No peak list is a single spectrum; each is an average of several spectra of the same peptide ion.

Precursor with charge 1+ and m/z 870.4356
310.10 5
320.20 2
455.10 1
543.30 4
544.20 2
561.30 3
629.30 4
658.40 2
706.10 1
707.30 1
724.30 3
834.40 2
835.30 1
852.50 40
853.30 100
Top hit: QIFGDYK
Certainty: almost certain
Modified residues: none
Chemical formula: C41H59N9O12
Calculated mass: 869.4283 Da
Backbone bonds with an ion: 2 of 6
Stretches of unproven order: Q1-I2, F3-D5, Y6-K7
Annotated peaks: {"b5-H2O+": 543.30, "b5+": 561.30, "y5+": 629.30, "p-H2O+": 852.50, "p-NH3+": 853.30}

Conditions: This sample is of Rattus norvegicus origin. Peptide fragmentation: CID. Fragment m/z values are accurate only to about 0.5.